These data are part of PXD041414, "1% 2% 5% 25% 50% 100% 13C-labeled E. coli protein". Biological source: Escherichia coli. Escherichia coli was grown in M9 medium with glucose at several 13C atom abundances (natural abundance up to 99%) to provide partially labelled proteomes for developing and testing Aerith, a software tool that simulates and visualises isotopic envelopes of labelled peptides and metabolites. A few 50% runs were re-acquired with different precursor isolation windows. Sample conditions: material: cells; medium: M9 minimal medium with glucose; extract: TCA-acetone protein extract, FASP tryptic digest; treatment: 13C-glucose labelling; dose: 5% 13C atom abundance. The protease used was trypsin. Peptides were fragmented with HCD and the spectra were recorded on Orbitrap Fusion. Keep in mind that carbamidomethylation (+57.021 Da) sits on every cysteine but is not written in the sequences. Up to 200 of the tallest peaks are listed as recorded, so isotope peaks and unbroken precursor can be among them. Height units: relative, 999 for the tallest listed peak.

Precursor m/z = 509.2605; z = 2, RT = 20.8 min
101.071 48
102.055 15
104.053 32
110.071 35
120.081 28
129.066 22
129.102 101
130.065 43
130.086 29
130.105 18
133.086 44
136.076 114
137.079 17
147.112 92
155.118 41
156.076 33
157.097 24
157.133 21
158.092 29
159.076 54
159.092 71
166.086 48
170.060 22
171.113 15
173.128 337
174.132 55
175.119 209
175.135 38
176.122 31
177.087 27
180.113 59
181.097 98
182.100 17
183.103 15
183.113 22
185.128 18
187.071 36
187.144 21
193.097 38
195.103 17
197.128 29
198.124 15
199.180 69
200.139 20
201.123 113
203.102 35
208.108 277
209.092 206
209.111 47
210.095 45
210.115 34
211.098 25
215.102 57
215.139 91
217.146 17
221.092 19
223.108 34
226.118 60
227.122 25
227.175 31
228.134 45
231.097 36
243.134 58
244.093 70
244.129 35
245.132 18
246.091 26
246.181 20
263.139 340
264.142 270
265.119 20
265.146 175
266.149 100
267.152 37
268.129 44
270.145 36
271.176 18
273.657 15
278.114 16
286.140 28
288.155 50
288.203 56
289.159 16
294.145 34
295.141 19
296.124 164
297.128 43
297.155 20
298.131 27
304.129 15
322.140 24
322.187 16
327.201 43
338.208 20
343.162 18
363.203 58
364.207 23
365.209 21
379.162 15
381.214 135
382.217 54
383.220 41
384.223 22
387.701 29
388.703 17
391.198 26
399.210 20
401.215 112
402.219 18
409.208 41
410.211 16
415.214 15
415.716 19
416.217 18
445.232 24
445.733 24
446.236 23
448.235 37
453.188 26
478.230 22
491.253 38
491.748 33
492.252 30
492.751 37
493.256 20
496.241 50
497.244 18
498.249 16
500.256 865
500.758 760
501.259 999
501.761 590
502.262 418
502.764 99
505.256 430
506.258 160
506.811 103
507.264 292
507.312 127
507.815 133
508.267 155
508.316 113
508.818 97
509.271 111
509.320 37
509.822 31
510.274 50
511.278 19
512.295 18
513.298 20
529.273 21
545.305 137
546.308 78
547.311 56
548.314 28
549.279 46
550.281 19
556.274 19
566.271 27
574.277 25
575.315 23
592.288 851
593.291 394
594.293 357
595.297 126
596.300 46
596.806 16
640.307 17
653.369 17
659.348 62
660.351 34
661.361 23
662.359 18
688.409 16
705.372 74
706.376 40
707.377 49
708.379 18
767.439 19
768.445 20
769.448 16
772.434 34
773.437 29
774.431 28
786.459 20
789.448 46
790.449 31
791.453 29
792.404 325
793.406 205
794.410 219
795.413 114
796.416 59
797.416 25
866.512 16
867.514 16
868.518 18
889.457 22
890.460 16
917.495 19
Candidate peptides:
- QPSLSGCLR, firm
Mods: only the fixed ones; Chemical formula: C41H72N14O14S; Calculated monoisotopic mass: 1016.5073 Da; Backbone bonds with an ion: 8 of 8; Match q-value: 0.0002
Peak assignments: a1 101.071; y1-NH3 158.092; int(SL-CO) 173.128; int(SL-CO) isotope 174.132; y1 175.119; y1 isotope 176.122; int(SL-H2O) 183.113; a2 198.124; int(SL) 201.123; b2-H2O 208.108; b2-NH3 209.092; b2-H2O isotope 209.111; b2-NH3 isotope 210.095; b2 226.118; int(SLS-H2O) 270.145; y2-NH3 271.176; int(SLS) 288.155; y2 288.203; int(SLS) isotope 289.159; b3-H2O 295.141; b3-NH3 296.124; b3-NH3 isotope 297.128; y7-H2O++ 387.701; b4-NH3 409.208; b4-NH3 isotope 410.211; y8++ 445.232; y8++ isotope 445.733; y8++ 2nd isotope 446.236; y3 448.235; b5-NH3 496.241; b5-NH3 isotope 497.244; precursor-H2O++ 500.256; precursor-H2O++ isotope 500.758; y4 505.256; y4 isotope 506.258; y5-H2O 574.277; y5 592.288; y5 isotope 593.291; y6 705.372; y6 isotope 706.376; y7 792.404; y7 isotope 793.406; y8 889.457; y8 isotope 890.460